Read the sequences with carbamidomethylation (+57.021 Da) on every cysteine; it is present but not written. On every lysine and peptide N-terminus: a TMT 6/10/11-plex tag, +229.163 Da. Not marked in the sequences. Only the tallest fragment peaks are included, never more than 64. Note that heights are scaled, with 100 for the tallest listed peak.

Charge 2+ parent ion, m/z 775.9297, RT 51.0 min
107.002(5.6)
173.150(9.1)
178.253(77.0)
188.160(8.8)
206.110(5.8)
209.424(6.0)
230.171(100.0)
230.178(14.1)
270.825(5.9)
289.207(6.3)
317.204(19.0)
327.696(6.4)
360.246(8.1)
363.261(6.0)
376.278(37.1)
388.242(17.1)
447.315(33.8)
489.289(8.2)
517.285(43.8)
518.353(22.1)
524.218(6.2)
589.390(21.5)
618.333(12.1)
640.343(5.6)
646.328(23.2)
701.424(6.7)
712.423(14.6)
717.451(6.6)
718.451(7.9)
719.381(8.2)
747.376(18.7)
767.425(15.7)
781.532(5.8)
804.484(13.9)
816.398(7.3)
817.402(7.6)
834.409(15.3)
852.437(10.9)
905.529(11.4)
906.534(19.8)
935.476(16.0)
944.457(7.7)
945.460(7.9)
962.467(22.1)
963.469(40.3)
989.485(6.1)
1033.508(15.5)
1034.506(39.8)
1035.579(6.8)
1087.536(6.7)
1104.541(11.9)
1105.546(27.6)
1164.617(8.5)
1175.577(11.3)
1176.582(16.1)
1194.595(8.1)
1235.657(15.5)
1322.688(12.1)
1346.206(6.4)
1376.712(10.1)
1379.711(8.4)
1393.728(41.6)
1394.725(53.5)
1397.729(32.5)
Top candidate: SAEETSQAAAK, probability 0.99
Modifications: only the fixed ones; Monoisotopic mass: 1549.8353 Da; Cleavages seen: 10 of 10; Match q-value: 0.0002; Source protein: Methyl-accepting chemotaxis sensory transducer with Cache sensor (Dhaf_0078, B8FY42); Organism: Desulfitobacterium hafniense
Explained peaks: y1 = 376.28, y2 = 447.32, y3 = 518.35, y4 = 589.39, y5 = 717.45, y6 = 804.48, y7 = 905.53, b1 = 317.20, b2 = 388.24, b3 = 517.29, b4 = 646.33, b5 = 747.38, b6 = 834.41, b7 = 962.47, b8 = 1033.51, b9 = 1104.54, b10 = 1175.58, b6-18 = 816.40, b7-18 = 944.46, a1 = 289.21, a2 = 360.25, a3 = 489.29, a4 = 618.33, a5 = 719.38, whole tag = 230.17, b6-18 isotope = 817.40, b7-18 isotope = 945.46, b10 isotope = 1176.58

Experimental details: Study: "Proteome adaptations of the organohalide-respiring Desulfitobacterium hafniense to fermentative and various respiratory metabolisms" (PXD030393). The specimen is from Desulfitobacterium hafniense DCB-2. Cell pellets sonicated, SDS-solubilised, FASP digestion with Lys-C/trypsin, TMT10plex labelling, pooled, OFF-Gel fractionation into 12 fractions; nano RP C18 LC on Orbitrap Fusion Lumos, top-speed DDA with HCD. Recorded for this sample: strain: DCB-2; material: cells; extract: OFF-Gel peptide fraction; fraction: 02. Protease for the digest: trypsin. Acquisition: HCD on Orbitrap Fusion Lumos.